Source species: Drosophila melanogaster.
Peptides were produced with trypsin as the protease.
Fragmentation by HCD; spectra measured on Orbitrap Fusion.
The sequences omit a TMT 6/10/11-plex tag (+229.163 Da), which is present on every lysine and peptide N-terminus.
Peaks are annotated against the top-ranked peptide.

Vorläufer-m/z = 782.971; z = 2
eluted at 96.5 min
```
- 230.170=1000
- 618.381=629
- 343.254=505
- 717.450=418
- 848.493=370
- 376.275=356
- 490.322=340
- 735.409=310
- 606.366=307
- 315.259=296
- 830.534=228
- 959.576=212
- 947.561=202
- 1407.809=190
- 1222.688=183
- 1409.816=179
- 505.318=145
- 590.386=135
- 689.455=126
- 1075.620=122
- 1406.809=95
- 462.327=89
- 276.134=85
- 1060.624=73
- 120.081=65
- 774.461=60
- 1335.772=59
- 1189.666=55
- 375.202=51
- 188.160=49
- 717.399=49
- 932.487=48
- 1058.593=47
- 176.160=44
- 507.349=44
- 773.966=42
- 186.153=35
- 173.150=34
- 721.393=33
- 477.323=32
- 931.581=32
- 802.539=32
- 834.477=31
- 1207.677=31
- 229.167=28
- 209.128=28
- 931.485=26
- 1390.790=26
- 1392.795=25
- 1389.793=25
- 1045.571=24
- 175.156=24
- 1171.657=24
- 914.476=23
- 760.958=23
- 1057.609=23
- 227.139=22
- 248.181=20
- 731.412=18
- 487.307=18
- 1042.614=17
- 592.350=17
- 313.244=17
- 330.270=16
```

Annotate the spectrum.
imm F (120.081), intact tag (230.170), int. FQ (276.134), a1 (315.259), b1 (343.254), int. FQV (375.202), y1 (376.275), a2 (462.327), y2-H2O (487.307), b2 (490.322), y2 (505.318), a3 (590.386), y3 (606.366), b3 (618.381), a4 (689.455), y4-H2O (717.399), b4 (717.450), y4 (735.409), parent-H2O++ (773.966), parent-NH3++ (774.461), a5 (802.539), b5 (830.534), y5 (848.493), a6 (931.581), y6 (947.561), b6 (959.576), b7-H2O (1042.614), y7-H2O (1057.609), y7-NH3 (1058.593), b7 (1060.624), y7 (1075.620), b8-H2O (1171.657), b8 (1189.666), y8 (1222.688)

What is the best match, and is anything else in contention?
LFQVIETEK
Confidence in the match: 0.99

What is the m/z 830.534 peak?
At m/z 830.534 the ion is b5, which denotes the first 5 residues (LFQVI), charge 1+.

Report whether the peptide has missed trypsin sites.
It has none.

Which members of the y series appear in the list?
y1, y2, y3, y4, y5, y6, y7 and y8.

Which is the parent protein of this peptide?
MAP/microtubule affinity-regulating kinase 3 (par-1, A1ZBL9), residues 315 to 323.